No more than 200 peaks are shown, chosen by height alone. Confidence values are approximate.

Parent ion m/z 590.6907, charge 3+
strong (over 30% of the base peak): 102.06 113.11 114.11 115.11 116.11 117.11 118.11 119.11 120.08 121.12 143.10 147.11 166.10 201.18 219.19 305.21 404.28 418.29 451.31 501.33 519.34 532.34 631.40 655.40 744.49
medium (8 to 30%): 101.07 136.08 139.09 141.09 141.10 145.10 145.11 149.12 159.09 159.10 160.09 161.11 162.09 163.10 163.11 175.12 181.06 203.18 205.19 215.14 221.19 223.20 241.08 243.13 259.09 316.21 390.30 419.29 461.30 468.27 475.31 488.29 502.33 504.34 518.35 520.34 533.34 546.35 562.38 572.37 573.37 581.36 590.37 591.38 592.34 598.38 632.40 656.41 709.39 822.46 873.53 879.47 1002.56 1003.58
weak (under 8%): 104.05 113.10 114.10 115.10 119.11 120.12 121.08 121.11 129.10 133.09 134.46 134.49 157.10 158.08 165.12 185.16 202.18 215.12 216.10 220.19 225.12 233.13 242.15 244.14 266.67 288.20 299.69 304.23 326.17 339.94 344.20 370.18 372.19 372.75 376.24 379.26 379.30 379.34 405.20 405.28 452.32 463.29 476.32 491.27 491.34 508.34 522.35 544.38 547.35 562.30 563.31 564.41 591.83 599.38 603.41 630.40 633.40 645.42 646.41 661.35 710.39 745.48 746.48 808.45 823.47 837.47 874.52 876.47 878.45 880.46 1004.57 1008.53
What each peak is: 102.06 (imm. E); 113.11 (tag reporter); 114.10 (tag reporter); 114.11 (tag reporter); 115.11 (tag reporter); 116.11 (tag reporter); 117.11 (tag reporter); 118.11 (tag reporter); 119.11 (tag reporter); 119.11 (tag reporter); 120.12 (tag reporter); 121.11 (tag reporter); 121.12 (tag reporter); 299.69 (y2++); 305.21 (cleaved tag); 404.28 (b1); 405.28 (b1 M+1); 451.31 (y1); 452.32 (y1 M+1); 461.30 (b2); 504.34 (a3); 532.34 (b3); 533.34 (b3 M+1); 581.36 (y2-NH3); 598.38 (y2); 599.38 (y2 M+1); 603.41 (a4); 631.40 (b4); 632.40 (b4 M+1); 655.40 (y3); 656.41 (y3 M+1); 744.49 (b5); 745.48 (b5 M+1); 746.48 (b5 M+2); 873.53 (b6); 1002.56 (b7)
Ranked matches:
  (+304.21)-VGAVIEELGFK(+304.21): very high, 99%
Modifications: an iTRAQ 8-plex tag on the N-terminus and an iTRAQ 8-plex tag on K11
Precursor mass error: -2.6 ppm
Explained intensity: 48%
Backbone bonds with an ion: 10 of 10
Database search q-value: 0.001
From protein: 1-deoxy-D-xylulose-5-phosphate synthase (dxs, B0JL88)
Taxon: Microcystis aeruginosa
Precursor neutral mass: 1769.050 Da
Order not shown by the fragments: none

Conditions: This sample is of Microcystis aeruginosa origin. Sample conditions: strain: FACHB-905; material: cells; medium: BG-11 with varied phosphorus; time: 7 days; mixed conditions: phosphorus 5.4 mg/L (2 replicates), 0.054 mg/L (3 replicates), 0 mg/L (3 replicates); fraction: SCX fraction 6. Enzyme used for proteolysis: trypsin. Fragmentation by HCD; spectra measured on Q Exactive HF.